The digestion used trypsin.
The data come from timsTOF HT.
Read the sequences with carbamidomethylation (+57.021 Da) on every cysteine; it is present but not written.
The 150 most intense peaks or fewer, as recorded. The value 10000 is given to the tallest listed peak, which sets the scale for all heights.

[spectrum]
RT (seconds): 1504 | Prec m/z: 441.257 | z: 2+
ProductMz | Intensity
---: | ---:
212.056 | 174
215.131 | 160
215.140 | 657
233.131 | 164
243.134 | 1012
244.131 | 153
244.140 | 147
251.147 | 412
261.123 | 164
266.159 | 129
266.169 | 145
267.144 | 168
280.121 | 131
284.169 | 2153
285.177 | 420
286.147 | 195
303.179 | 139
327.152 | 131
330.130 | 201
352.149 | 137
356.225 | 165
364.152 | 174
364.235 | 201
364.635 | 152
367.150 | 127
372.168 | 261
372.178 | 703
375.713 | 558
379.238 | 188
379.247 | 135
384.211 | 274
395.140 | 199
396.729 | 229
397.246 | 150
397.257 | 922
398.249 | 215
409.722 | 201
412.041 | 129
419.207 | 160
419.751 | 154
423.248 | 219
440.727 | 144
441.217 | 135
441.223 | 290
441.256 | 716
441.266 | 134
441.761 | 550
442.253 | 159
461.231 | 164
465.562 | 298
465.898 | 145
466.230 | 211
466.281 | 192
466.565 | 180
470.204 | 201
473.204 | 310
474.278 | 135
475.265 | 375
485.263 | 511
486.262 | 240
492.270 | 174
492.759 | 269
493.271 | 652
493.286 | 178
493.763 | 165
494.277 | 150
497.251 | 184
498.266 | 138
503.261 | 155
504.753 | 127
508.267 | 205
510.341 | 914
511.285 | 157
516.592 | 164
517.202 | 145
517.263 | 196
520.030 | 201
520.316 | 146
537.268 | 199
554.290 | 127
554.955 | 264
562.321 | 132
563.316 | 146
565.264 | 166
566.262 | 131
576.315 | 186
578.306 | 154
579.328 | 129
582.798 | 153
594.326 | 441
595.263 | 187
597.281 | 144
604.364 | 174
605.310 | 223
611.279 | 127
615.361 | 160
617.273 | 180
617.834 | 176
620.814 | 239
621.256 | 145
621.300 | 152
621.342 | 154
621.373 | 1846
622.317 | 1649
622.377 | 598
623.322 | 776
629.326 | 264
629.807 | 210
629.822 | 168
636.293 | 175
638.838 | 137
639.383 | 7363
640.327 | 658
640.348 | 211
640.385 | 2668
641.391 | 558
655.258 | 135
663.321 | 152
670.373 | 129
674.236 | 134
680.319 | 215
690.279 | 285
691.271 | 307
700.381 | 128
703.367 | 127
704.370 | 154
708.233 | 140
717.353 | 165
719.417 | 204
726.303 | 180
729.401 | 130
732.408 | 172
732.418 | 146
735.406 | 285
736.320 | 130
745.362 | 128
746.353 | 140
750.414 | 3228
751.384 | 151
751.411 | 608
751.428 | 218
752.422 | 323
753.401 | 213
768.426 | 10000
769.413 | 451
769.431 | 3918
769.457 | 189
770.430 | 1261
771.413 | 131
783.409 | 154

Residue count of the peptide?
7 residues long.

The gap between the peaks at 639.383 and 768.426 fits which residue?
For a gap of 129.043, the match is glutamate (E), with residue mass 129.043.

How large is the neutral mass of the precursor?
Neutral mass: 880.499 Da; formula: (m/z − 1.00728) × 2.

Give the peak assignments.
mz,ion
284.17,y2
397.26,y3
510.34,y4
639.38,y5
768.43,y6
243.13,b2
372.18,b3
485.26,b4
735.41,b6
267.14,y2-NH3
379.25,y3-H2O
621.37,y5-H2O
750.41,y6-H2O
375.71,y6-H2O++
215.14,a2
441.26,precursor++
364.24,int LLH
244.14,b2 isotope
441.76,precursor++ isotope
486.26,b4 isotope
622.38,y5-H2O isotope
640.39,y5 isotope
641.39,y5 2nd isotope
751.41,y6-H2O isotope
752.42,y6-H2O 2nd isotope
769.43,y6 isotope
770.43,y6 2nd isotope

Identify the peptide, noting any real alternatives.
1. IEELLHK, near certain, 99%

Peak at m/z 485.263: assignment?
The peak at m/z 485.263 is assigned to b4, which represents the first 4 residues (IEEL), charge 1+.